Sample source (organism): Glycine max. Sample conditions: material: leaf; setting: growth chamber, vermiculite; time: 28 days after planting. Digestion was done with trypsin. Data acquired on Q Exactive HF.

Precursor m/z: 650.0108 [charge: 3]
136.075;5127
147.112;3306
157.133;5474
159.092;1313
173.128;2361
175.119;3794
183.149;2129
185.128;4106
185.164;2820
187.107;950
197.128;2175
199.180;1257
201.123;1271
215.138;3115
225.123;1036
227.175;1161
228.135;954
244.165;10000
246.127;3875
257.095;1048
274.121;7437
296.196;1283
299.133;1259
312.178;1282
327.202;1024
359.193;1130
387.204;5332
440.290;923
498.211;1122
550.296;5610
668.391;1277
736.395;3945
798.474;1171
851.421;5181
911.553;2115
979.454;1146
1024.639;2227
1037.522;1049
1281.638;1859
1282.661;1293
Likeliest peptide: AILPSNAPFSVDSVFVER - 90%
Mods: none
Matched intensity: 31%
Bond coverage: 7 of 17
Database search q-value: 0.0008
Taxon: Glycine max
Order taken from the database: A1-I2, L3-A7, P8-F9, S10-V11, S13-V14, F15-E17
Identified fragments:
* 157.133 = a2
* 175.119 = y1
* 185.128 = b2
* 299.133 = int. PSN
* 550.296 = y4
* 736.395 = y6
* 851.421 = y7
* 1037.522 = y9
* 1281.638 = y11